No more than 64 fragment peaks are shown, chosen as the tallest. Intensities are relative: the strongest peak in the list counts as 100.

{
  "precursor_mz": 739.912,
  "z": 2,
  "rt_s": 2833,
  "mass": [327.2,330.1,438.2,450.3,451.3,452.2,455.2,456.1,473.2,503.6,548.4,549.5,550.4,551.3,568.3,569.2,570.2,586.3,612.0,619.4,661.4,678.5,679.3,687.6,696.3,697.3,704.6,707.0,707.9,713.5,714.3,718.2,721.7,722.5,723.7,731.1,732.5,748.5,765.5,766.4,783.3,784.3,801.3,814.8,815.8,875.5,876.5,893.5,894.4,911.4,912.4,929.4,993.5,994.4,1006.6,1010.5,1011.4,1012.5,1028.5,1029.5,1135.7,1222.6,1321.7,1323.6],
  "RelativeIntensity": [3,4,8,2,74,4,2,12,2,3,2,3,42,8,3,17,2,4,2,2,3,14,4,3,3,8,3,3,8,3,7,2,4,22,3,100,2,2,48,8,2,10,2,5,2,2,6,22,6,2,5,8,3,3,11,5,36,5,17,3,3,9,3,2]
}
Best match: QQSELQSQVK(+304.21) (99%)
PTMs: a TMTpro tag on K10; Chemical formula: C56[13C]7H108N16[15N]2O22; Calculated monoisotopic mass: 1477.8061 Da; Matched intensity: 84%; Source protein: Isoform 2 of Nebulette (NEBL, O76041-2); Position in protein: 76-85
Labelled peaks:
ion	m/z
b3-NH3	327.2
y1	451.3
y1 13C	452.2
b4-H2O	455.2
b4-NH3	456.1
b4	473.2
y2	550.4
y2 13C	551.3
b5-NH3	569.2
b5-NH3 13C	570.2
b5	586.3
y8(2+)	612.0
y3-NH3	661.4
y3	678.5
y3 13C	679.3
b6-H2O	696.3
b6-NH3	697.3
b6	714.3
parent-H2O(2+)	731.1
y4-NH3	748.5
y4	765.5
y4 13C	766.4
b7-H2O	783.3
b7-NH3	784.3
b7	801.3
y5-H2O	875.5
y5-NH3	876.5
y5	893.5
y5 13C	894.4
b8-H2O	911.4
b8-NH3	912.4
b8	929.4
y6	1006.6
b9-H2O	1010.5
b9-NH3	1011.4
b9-NH3 13C	1012.5
b9	1028.5
b9 13C	1029.5
y7	1135.7
y8	1222.6

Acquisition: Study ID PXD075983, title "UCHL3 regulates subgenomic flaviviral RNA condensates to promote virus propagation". The biological material was derived from Homo sapiens. The proteins had been digested by trypsin. Note that the data were acquired on Q Exactive HF with CID fragmentation. Fragment masses are of low resolution, good to about 0.5 m/z.